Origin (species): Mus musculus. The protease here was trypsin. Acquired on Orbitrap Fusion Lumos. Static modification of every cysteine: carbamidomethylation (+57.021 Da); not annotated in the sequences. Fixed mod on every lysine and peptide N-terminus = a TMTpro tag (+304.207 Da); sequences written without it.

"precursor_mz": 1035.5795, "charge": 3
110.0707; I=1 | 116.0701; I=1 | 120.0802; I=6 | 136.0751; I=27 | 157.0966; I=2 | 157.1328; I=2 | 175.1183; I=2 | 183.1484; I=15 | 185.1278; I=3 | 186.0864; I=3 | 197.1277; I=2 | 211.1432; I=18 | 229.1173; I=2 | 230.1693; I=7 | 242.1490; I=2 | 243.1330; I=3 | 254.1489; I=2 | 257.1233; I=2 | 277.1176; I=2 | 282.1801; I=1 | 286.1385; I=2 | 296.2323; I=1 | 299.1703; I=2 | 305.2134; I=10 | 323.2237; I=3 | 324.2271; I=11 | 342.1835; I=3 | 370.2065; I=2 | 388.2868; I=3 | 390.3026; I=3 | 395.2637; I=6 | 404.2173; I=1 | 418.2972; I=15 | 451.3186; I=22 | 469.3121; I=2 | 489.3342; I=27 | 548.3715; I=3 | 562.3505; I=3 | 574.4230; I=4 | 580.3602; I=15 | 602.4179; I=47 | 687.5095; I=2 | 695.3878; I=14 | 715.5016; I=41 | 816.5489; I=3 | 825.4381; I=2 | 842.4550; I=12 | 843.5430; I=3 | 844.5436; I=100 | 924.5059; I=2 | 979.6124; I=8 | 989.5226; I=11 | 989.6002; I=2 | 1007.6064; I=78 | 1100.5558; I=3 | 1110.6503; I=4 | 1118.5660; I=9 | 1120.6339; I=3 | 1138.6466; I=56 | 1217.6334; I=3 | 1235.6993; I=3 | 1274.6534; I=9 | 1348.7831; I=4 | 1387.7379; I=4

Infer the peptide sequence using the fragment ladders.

The precursor at m/z 1035.5795 with charge 3+ has a neutral mass of 3103.717 Da.

Reading the y ions from the C-terminus, with water plus a proton (19.018) as the start:
y1 451.3186: +432.3008 = K(+304.21)
y2 580.3602: +129.0416 = E
y3 695.3878: +115.0276 = D
y4 842.4550: +147.0672 = F
y5 989.5226: +147.0676 = F
y6 1118.5660: +129.0434 = E
y7 1217.6334: +99.0674 = V
y8 1274.6534: +57.0200 = G
y9 1387.7379: +113.0845 = L/I
Interval from the last y ion to the full peptide (MH+): 1716.99 = an open gap

The b series goes from the N-terminus, and its starting value is a proton (1.007):
b1 418.2972: +417.2899 = L/I with the terminal +304.21
b2 489.3342: +71.0370 = A
b3 602.4179: +113.0837 = L/I
b4 715.5016: +113.0837 = L/I
b5 844.5436: +129.0420 = E
b6 1007.6064: +163.0628 = Y
b7 1138.6466: +131.0402 = M
b8 1235.6993: +97.0527 = P
b9 1348.7831: +113.0838 = L/I

Joining the ladders at b 1348.7831 and y 1387.7379: 369.21 = an open gap

Combined: LALLEYMPL[gap 369.21]LGVEFFDEK. These steps give only the mass of each gap. Leu and Ile weigh the same, so both are written L.

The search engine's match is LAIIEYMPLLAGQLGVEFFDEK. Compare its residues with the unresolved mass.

369.21 = LAGQ (calculated 369.201)
Peptide mass: 3103.716 Da (calculated).

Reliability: 0.99
Identified fragments:
120.0802: imm(F)
136.0751: imm(Y)
157.0966: int. GV
157.1328: int. AI-CO
183.1484: int. PL-CO
185.1278: int. AI
186.0864: int. GQ
211.1432: int. PL
229.1173: int. VE
242.1490: int. QL
243.1330: int. IE
257.1233: int. AGQ
277.1176: int. EF
286.1385: int. GVE
299.1703: int. GQL
305.2134: whole tag
324.2271: int. PLL
342.1835: int. MPL
370.2065: int. LAGQ
390.3026: a1
395.2637: int. PLLA
418.2972: b1
451.3186: y1
489.3342: b2
562.3505: y2-H2O
574.4230: a3
580.3602: y2
602.4179: b3
687.5095: a4
695.3878: y3
715.5016: b4
816.5489: a5
842.4550: y4
844.5436: b5
979.6124: a6
989.5226: y5
989.6002: b6-H2O
1007.6064: b6
1100.5558: y6-H2O
1110.6503: a7
1118.5660: y6
1120.6339: b7-H2O
1138.6466: b7
1217.6334: y7
1235.6993: b8
1274.6534: y8
1348.7831: b9
1387.7379: y9